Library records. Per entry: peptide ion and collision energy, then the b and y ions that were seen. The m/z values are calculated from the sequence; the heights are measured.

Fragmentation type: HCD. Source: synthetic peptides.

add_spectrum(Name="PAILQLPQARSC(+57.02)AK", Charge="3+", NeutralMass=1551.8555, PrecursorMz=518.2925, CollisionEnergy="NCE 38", peaks=[(147.113, 8, "y1"), (169.097, 58, "b2"), (218.150, 3, "y2"), (282.181, 19, "b3"), (378.181, 1, "y3"), (395.265, 5, "b4"), (410.708, 2, "y7++"), (459.235, 36, "y8++"), (465.213, 2, "y4"), (515.777, 9, "y9++"), (523.324, 3, "b5"), (579.806, 4, "y10++"), (621.314, 3, "y5"), (636.348, 10, "y11++"), (692.351, 5, "y6"), (692.890, 3, "y12++"), (728.409, 3, "y13++"), (820.409, 8, "y7"), (917.462, 100, "y8"), (1030.546, 20, "y9"), (1158.605, 8, "y10"), (1271.689, 4, "y11")])

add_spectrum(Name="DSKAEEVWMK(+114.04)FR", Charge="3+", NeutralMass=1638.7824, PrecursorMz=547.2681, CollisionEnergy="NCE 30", peaks=[(175.119, 7, "y1"), (203.066, 1, "b2"), (282.666, 2, "y3++"), (322.187, 26, "y2"), (330.645, 3, "b6++"), (331.161, 2, "b3"), (348.187, 14, "y4++"), (402.198, 4, "b4"), (441.226, 20, "y5++"), (473.219, 5, "b8++"), (490.760, 2, "y6++"), (531.241, 9, "b5"), (564.325, 70, "y3"), (655.322, 1, "y9++"), (659.808, 1, "b10++"), (660.284, 42, "b6"), (695.366, 100, "y4"), (719.369, 3, "y10++"), (759.352, 48, "b7"), (881.445, 49, "y5"), (945.431, 11, "b8"), (980.513, 2, "y6"), (1076.472, 2, "b9")])

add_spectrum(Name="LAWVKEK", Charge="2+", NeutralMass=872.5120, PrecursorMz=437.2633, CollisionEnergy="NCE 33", peaks=[(147.113, 33, "y1"), (185.128, 35, "b2"), (276.155, 38, "y2"), (345.203, 31, "y5++"), (371.208, 8, "b3"), (380.721, 20, "y6++"), (404.250, 86, "y3"), (470.276, 2, "b4"), (503.319, 78, "y4"), (689.398, 100, "y5"), (727.414, 4, "b6"), (760.435, 74, "y6")])

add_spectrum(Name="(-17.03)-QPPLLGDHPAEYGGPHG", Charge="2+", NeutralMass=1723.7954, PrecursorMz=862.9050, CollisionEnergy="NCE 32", peaks=[(209.092, 34, "b2"), (213.098, 15, "y2"), (306.145, 52, "b3"), (310.151, 20, "y3"), (367.172, 13, "y4"), (419.229, 43, "b4"), (424.194, 24, "y5"), (442.698, 3, "y9++"), (511.228, 8, "y10++"), (532.313, 17, "b5"), (568.741, 3, "y11++"), (587.257, 26, "y6"), (589.334, 3, "b6"), (597.252, 11, "y12++"), (653.794, 17, "y13++"), (704.361, 2, "b7"), (716.300, 10, "y7"), (758.863, 11, "y15++"), (787.337, 11, "y8"), (807.389, 2, "y16++"), (825.389, 7, "b16++"), (841.420, 32, "b8"), (884.390, 100, "y9"), (938.473, 3, "b9"), (1009.510, 6, "b10"), (1021.449, 23, "y10"), (1136.476, 7, "y11"), (1138.553, 13, "b11"), (1193.497, 49, "y12"), (1301.616, 7, "b12"), (1306.581, 15, "y13"), (1358.638, 6, "b13"), (1415.659, 23, "b14"), (1419.665, 4, "y14"), (1516.718, 9, "y15")])

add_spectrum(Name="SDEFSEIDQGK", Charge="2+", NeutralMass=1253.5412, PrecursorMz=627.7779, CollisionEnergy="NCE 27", peaks=[(147.113, 2, "y1"), (203.066, 62, "b2"), (204.134, 14, "y2"), (332.109, 74, "b3"), (332.193, 15, "y3"), (388.693, 3, "y7++"), (447.220, 36, "y4"), (462.227, 4, "y8++"), (479.177, 13, "b4"), (526.748, 3, "y9++"), (560.304, 32, "y5"), (566.209, 5, "b5"), (689.346, 29, "y6"), (695.252, 4, "b6"), (776.378, 100, "y7"), (808.336, 2, "b7"), (923.447, 56, "y8"), (1052.490, 18, "y9"), (1167.516, 1, "y10")])

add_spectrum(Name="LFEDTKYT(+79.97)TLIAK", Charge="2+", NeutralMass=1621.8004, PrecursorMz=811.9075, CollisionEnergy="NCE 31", peaks=[(147.113, 36, "y1"), (218.150, 100, "y2"), (261.160, 61, "b2"), (331.234, 24, "y3"), (390.202, 12, "b3"), (545.366, 24, "y5"), (606.277, 18, "b5"), (755.365, 32, "y12++"), (1118.586, 12, "y9"), (1179.497, 12, "b9")])

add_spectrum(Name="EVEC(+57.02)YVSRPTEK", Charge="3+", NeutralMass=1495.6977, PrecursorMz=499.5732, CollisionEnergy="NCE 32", peaks=[(147.113, 30, "y1"), (229.118, 13, "b2"), (276.155, 7, "y2"), (315.682, 3, "y5++"), (359.198, 51, "y6++"), (377.203, 10, "y3"), (408.732, 64, "y7++"), (474.256, 22, "y4"), (490.264, 98, "y8++"), (570.279, 100, "y9++"), (630.357, 10, "y5"), (634.801, 74, "y10++"), (684.335, 6, "y11++"), (717.389, 66, "y6"), (816.457, 42, "y7"), (979.521, 27, "y8"), (1139.551, 1, "y9")])

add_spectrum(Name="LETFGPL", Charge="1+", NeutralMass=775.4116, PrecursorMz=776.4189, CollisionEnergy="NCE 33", peaks=[(229.155, 100, "y2"), (243.134, 31, "b2"), (286.176, 55, "y3"), (344.182, 32, "b3"), (433.245, 10, "y4"), (491.250, 2, "b4"), (534.292, 8, "y5"), (548.271, 4, "b5")])

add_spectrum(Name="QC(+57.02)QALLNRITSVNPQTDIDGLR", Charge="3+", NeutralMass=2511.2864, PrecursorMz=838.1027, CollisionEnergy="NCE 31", peaks=[(175.119, 15, "y1"), (288.203, 3, "y2"), (289.096, 24, "b2"), (345.224, 66, "y3"), (417.155, 8, "b3"), (460.251, 9, "y4"), (488.192, 5, "b4"), (492.756, 4, "b8++"), (507.764, 61, "y9++"), (564.786, 7, "y10++"), (573.336, 28, "y5"), (599.822, 3, "b10++"), (601.276, 4, "b5"), (643.338, 3, "b11++"), (688.362, 16, "y6"), (749.893, 3, "b13++"), (789.410, 42, "y7"), (842.952, 5, "y15++"), (899.974, 22, "y16++"), (917.469, 18, "y8"), (956.516, 38, "y17++"), (984.504, 3, "b8"), (1013.058, 24, "y18++"), (1014.521, 100, "y9"), (1048.577, 28, "y19++"), (1112.606, 39, "y20++"), (1128.564, 27, "y10"), (1192.621, 9, "y21++"), (1227.633, 4, "y11"), (1285.668, 3, "b11"), (1314.665, 7, "y12"), (1384.737, 7, "b12"), (1415.713, 7, "y13"), (1498.779, 8, "b13")])

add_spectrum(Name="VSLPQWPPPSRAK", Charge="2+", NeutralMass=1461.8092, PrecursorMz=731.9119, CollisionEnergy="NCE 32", peaks=[(147.113, 3, "y1"), (187.108, 2, "b2"), (376.724, 3, "y7++"), (469.764, 2, "y8++"), (525.303, 4, "b5"), (558.336, 2, "y5"), (582.320, 22, "y10++"), (638.862, 2, "y11++"), (655.389, 13, "y6"), (711.382, 4, "b6"), (752.441, 100, "y7"), (938.521, 19, "y8"), (1066.579, 3, "y9"), (1163.632, 12, "y10")])